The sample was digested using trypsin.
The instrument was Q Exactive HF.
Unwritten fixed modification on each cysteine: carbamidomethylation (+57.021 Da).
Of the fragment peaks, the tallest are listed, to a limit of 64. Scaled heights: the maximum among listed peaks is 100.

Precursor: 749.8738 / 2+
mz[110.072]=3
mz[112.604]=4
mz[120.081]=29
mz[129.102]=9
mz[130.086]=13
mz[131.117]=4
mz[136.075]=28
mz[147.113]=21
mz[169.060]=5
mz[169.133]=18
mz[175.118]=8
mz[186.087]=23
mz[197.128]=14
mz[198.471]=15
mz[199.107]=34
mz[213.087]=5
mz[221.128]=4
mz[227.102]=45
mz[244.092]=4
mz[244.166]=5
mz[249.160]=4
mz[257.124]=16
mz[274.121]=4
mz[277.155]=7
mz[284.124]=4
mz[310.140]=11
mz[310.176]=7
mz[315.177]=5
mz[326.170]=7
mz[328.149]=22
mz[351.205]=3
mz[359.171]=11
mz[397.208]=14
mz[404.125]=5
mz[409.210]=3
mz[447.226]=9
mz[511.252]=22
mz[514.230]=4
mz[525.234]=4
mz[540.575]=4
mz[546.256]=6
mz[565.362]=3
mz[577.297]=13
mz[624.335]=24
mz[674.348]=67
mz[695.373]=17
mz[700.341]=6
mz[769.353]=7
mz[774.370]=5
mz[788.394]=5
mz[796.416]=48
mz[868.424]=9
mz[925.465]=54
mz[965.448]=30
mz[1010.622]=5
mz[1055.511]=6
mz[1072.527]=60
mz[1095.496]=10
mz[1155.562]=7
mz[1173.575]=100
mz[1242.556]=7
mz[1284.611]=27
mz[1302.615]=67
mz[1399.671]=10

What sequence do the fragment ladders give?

The neutral mass calculated from the precursor m/z 749.8738 and charge 2+ is 1497.733 Da.

y series | from C-terminus | start H2O + H+ (19.018):
y1 147.113: +128.095 = K
y2 310.176: +163.063 = Y
y3 397.208: +87.032 = S
y4 511.252: +114.044 = N
y5 624.335: +113.083 = L/I
y6 695.373: +71.038 = A
y7 796.416: +101.043 = T
y8 925.465: +129.049 = E
y9 1072.527: +147.062 = F
y10 1173.575: +101.048 = T
y11 1302.615: +129.040 = E
y12 1399.671: +97.056 = P
Delta mass, final y ion to intact peptide (MH+): 99.07 = V

b series, N-terminal residue first, counted from a proton (1.007):
b2 197.128: +196.121 = a gap that could be P + V
b3 326.170: +129.042 = E

The peptide VPETFETALNSYK is the match, with a theoretical mass of 1497.735 Da. The ladders do not distinguish L from I.

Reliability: 0.99
Peak labels: y10 at 1173.575, y11 at 1302.615, y9 at 1072.527, y8 at 925.465, y7 at 796.416, internal PE at 227.102, internal PE-CO at 199.107, Imm-F at 120.081, Imm-Y at 136.075, y11-H2O at 1284.611, y5 at 624.335, y4 at 511.252, internal PET at 328.149, y1 at 147.113, a2 at 169.133, y6 at 695.373, b2 at 197.128, y3 at 397.208, y1-NH3 at 130.086, internal PET-H2O at 310.140, y12 at 1399.671, y1-H2O at 129.102, y10-H2O at 1155.562, y2 at 310.176, b3 at 326.170, y9-NH3 at 1055.511, y12++ at 700.341, b4-H2O at 409.210
Probable co-eluting peptide: ANAFFCNPPEGFK/2 at m/z 749.84, with b2 at 186.087, b3 at 257.124, y3 at 351.205, y5 at 577.297, y6 at 674.348, y7 at 788.394, y9 at 1095.496, y10 at 1242.556